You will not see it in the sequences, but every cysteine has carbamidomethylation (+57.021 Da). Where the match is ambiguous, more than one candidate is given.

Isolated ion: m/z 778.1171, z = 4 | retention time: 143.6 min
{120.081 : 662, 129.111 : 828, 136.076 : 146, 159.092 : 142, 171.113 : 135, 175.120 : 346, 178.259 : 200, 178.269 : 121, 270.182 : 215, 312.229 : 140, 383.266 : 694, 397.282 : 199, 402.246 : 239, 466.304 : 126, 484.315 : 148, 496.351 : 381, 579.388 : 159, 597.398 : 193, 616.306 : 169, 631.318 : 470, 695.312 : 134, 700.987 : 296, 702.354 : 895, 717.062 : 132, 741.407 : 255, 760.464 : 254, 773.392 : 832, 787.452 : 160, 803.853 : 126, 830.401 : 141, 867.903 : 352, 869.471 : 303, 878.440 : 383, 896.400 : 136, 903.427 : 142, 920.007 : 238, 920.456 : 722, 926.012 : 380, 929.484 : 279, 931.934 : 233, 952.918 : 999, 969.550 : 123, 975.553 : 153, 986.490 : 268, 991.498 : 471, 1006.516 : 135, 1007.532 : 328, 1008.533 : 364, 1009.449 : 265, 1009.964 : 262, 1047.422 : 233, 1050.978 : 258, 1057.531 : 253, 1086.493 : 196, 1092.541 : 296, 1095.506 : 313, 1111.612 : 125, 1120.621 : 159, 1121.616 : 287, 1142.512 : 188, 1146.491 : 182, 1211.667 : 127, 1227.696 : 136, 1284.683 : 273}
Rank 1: MNHSLFDSDVPHPEPSNLTAFAANDLNR
Certainty: fairly confident, 90%
Could also be: none close
Modified residues: none | Monoisotopic mass: 3108.4359 Da | Error: +1.1 ppm | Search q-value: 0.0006 | Residues the ladder does not order: M1-D9, P11-E14, P15-N17, N24-D25, L26-N27
Peak identities: 952.92: b17++, 702.35: y6, 773.39: y7, 920.46: y8, 120.08: immonium F, 991.50: y9, 631.32: y5, 175.12: y1, 1095.51: b20++, 1092.54: y10, 1050.98: b19-H2O++, 402.25: y3, 1047.42: b9, 1086.49: b20-H2O++, 1146.49: b10, 903.43: y8-NH3, 803.85: b14++

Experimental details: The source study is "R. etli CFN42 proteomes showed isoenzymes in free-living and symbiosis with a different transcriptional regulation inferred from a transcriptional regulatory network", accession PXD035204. Sample: Rhizobium etli CFN 42. Cells lysed in urea/CHAPS, reduced, alkylated with IAA, ethanol-precipitated, lysines chemically acetylated, trypsin-digested, SDC removed; nano-LC-MS/MS on Orbitrap, MaxQuant label-free identification. Experimental condition: strain: CFN42; material: free-living cells; setting: free-living culture; time: 6 h growth; medium: minimal medium with ammonium chloride and succinate. Proteolysis: trypsin. Instrument: LTQ (fragmentation by HCD).